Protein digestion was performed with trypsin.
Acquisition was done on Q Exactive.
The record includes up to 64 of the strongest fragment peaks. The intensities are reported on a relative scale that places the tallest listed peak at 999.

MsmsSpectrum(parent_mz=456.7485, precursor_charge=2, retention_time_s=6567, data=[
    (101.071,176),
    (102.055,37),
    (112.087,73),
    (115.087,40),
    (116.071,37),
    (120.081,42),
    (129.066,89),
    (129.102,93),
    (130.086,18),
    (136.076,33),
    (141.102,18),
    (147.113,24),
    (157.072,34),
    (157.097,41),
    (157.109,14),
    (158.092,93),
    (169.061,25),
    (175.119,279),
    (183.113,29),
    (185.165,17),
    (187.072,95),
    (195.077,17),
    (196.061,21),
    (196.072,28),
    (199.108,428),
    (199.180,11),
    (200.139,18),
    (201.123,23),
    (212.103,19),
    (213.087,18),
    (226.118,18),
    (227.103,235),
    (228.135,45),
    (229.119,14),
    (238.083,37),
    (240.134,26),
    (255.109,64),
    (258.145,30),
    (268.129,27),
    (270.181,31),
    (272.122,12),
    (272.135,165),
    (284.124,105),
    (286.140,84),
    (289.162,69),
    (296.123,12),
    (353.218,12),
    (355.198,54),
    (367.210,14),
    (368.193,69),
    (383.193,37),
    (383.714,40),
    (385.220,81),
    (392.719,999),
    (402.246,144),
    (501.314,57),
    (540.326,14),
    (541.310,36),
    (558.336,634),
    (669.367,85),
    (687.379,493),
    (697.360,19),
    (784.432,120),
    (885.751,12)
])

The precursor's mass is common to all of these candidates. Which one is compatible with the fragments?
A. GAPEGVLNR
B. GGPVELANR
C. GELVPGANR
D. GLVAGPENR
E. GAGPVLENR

A: GAPEGVLNR. Ion types: b and y; matched: 10 for A, 3 for B, 3 for C, 3 for D and 5 for E.

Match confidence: secure, 99%
Fragment assignments:
ion	m/z
y1	175.119
y2	289.162
y3	402.246
y4	501.314
y5	558.336
y6	687.379
y7	784.432
y7^2	392.719
b2	129.066
b3	226.118
y1-18	157.109
y1-17	158.092
y2-17	272.135
y3-17	385.220
y5-17	541.310
y6-18	669.367
y7-18^2	383.714
a2	101.071
int(GV-28)	129.102
int(GV)	157.097
int(EG-18)	169.061
int(EG)	187.072
int(PE-28)	199.108
int(LN-28)	200.139
int(PE)	227.103
int(LN)	228.135
int(EGV-18)	268.129
int(GVL)	270.181
int(PEG)	284.124
int(EGV)	286.140
int(PEGV)	383.193
Imm-E	102.055
Imm-R-17	112.087